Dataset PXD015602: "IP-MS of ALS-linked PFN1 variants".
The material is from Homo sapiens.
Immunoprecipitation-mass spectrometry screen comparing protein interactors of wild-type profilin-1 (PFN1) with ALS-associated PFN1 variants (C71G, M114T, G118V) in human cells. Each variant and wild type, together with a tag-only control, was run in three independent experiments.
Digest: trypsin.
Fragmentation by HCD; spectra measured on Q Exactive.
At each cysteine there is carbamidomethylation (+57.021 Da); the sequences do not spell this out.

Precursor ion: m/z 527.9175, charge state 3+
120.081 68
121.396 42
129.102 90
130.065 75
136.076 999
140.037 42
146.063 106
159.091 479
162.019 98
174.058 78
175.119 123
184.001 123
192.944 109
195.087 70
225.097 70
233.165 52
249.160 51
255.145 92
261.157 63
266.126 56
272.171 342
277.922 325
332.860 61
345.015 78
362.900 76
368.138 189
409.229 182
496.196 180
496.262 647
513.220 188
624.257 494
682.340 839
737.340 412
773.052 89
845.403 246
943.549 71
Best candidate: [Acetyl]-MGHQQLYWSHPR
Conf.: 99%
Mods: acetylation on the N-terminus | Elemental formula: C71H100N22O18S | Calculated mass: 1580.7307 Da | Share of listed intensity explained: 77% | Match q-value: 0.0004 | Precursor neutral mass: 1580.731 Da | Order taken from the database: G2-H3
Peak identities:
175.119	y1 +R
272.171	y2 +P
409.229	y3 +H
496.262	y4 +S
682.340	y5 +W
845.403	y6 +Y
174.058	b1 +[Acetyl]-M
368.138	b3 +GH
496.196	b4 +Q
624.257	b5 +Q
737.340	b6 +L
255.145	y2-NH3
146.063	a1
195.087	int. GH
225.097	int. SH
266.126	int. HQ
136.076	immonium Y
159.091	immonium W